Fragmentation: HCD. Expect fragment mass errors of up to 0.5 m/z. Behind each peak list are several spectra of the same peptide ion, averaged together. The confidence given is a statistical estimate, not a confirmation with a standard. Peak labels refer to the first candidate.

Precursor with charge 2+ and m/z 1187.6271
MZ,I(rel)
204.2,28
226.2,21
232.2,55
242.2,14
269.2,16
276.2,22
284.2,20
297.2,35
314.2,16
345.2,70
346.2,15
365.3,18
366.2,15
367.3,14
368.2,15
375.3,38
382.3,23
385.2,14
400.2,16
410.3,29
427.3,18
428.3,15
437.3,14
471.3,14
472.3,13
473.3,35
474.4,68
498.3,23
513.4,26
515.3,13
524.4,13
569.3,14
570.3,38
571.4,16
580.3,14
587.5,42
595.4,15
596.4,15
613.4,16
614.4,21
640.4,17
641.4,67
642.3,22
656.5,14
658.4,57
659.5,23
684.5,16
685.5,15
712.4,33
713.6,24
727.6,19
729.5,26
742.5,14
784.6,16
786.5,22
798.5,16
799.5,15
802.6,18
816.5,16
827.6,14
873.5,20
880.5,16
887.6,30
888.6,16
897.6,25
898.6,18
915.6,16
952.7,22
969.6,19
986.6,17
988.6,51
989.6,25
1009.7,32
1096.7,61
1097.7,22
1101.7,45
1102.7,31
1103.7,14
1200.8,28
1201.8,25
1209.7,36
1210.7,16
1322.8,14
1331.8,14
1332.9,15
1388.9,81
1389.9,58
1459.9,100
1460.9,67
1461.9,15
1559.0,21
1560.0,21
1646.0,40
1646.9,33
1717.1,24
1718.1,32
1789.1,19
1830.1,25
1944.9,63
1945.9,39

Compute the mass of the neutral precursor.
Taking the proton mass 1.00728 off the m/z and then multiplying by 2 gives 2373.240 Da.

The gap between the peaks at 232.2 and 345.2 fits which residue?
That is a gap of 113.0, so it matches leucine or isoleucine (L/I) (residue mass 113.1).

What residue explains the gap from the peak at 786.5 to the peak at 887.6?
It works out to 101.1, which fits threonine (T) (residue mass 101.0).

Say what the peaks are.
1459.9 [y14]; 1388.9 [y13]; 345.2 [b3]; 474.4 [y4]; 1460.9 [y14 13C]; 641.4 [b6-NH3]; 1389.9 [y13 13C]; 658.4 [y6 or b6]; 232.2 [b2]; 988.6 [y9]; 1101.7 [y10]; 587.5 [y5]; 1646.0 [y16]; 570.3 [b5-NH3]; 375.3 [y3]; 473.3 [b4]; 712.4 [b7-NH3]; 1646.9 [y16 13C]; 1102.7 [y10 13C]; 887.6 [y8]; 204.2 [a2]; 1200.8 [y11]; 729.5 [b7]; 897.6 [b9-H2O]; 989.6 [y9 13C]; 1201.8 [y11 13C]; 1717.1 [y17]; 786.5 [y7]; 642.3 [b6-NH3 13C]; 276.2 [y2]; 1560.0 [y15 13C]; 1559.0 [y15]; 969.6 [b10-NH3]; 986.6 [b10]; 640.4 [y6-H2O or b6-H2O]; 571.4 [b5-NH3 13C]; 798.5 [b8-H2O]; 915.6 [b9]; 816.5 [b8]; 888.6 [y8 13C]; 1331.8 [y12]; 569.3 [b5-H2O]

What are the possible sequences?
C[Carbamidomethyl]ALQNAASVAGMVLTTQAIVVEK
Posterior probability: 99%

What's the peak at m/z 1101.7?
m/z 1101.7, ion y10, the last 10 residues (LTTQAIVVEK), charge 1+.

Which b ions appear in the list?
b2, b3, b4, b7, b8, b9 and b10.

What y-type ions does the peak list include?
y2, y3, y4, y5, y7, y8, y9, y10, y11, y12, y13, y14, y15, y16 and y17.